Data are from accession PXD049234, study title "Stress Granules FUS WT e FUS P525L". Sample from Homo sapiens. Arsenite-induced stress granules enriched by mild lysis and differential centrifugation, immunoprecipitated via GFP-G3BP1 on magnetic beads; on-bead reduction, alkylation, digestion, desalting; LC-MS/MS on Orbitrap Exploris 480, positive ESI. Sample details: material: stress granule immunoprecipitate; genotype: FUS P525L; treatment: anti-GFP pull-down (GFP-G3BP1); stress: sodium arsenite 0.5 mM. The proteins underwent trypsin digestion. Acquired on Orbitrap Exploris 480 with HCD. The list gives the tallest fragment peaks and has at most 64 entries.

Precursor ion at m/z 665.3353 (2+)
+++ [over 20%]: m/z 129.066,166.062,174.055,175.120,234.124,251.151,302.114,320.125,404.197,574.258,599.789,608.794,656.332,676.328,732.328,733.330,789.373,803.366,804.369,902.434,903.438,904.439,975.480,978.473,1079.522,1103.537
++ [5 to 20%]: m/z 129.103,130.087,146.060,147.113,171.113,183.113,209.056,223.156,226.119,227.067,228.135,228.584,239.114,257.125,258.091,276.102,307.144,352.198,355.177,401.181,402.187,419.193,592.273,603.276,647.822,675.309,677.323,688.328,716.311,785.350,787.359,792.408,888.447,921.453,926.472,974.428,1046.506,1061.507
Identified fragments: 147.113 is y1, 307.144 is y2, 404.197 is y3, 792.408 is y6, 921.453 is y7, 978.473 is y8, 1079.522 is y9, 608.794 is y10(2+), 251.151 is b2, 352.198 is b3, 926.472 is b8, 129.103 is y1-18, 130.087 is y1-17, 903.438 is y7-18, 1061.507 is y9-18, 599.789 is y10-18(2+), 223.156 is a2, 656.332 is precursor-18(2+), 904.439 is y7-18 13C
Proposed peptides:
#1 IHTGEKPYPC[Carbamidomethyl]K (0.99)
Chemical formula: C59H92N16O17S
Cleavages seen: 8 of 10
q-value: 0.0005
From protein: DNA-binding protein REPIN1 (REPIN1, Q9BWE0)
Observed mass: 1328.656 Da
Stretches of unproven order: K6-Y8